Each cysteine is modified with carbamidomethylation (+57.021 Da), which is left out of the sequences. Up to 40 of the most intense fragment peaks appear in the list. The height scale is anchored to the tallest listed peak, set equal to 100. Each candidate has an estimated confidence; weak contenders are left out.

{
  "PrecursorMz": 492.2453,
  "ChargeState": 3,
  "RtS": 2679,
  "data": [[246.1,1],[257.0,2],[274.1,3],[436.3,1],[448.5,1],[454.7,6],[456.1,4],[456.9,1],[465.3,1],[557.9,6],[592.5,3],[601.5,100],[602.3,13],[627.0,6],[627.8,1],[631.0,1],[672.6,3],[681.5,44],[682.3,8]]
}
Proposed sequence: ICSSRPEWNVAR
Assignment confidence: 99%
Calculated monoisotopic mass: 1473.7147 Da
Cleavages seen: 3 of 11
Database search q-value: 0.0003
Source protein: Phosphopentomutase (DeoB, Q601I1)
Residues: 231-242
Species: Mesomycoplasma hyopneumoniae
Stretches of unproven order: S4-R12
Peak assignments:
274.1,b(2)
454.7,y(11)(3+)
557.9,y(9)(2+)
601.5,y(10)(2+)
681.5,y(11)(2+)

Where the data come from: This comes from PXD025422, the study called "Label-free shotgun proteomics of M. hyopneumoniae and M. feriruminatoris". The study covers Mesomycoplasma hyopneumoniae 232 and Mycoplasma feriruminatoris. Sample details: strain: 232; material: cells; medium: Hayflick medium without glucose with 0.5% sodium pyruvate; time: 48 h growth. Protein cleavage by trypsin. Note that the data were acquired on LTQ Orbitrap Velos with CID fragmentation. Fragment tolerance: 0.5 m/z.